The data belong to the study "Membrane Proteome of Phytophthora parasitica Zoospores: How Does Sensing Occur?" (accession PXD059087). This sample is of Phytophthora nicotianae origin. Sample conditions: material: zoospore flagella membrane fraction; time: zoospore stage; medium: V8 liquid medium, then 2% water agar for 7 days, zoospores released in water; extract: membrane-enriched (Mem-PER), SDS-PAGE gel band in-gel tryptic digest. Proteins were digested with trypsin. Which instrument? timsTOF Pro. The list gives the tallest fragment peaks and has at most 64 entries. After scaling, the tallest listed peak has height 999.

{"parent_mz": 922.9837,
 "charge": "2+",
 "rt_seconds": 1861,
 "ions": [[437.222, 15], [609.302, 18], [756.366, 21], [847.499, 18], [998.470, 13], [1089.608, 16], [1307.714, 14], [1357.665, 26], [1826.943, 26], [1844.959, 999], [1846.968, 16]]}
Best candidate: HDIATAFGANPYVIVEK [strong, 90%]
PTMs: none; Error: +3.2 ppm; Matched intensity: 96%
Ion assignments:
* 847.499 = y7
* 1089.608 = y10
* 1307.714 = y12
* 437.222 = b4
* 609.302 = b6
* 756.366 = b7
* 998.470 = b10
* 1357.665 = b13
* 1844.959 = prec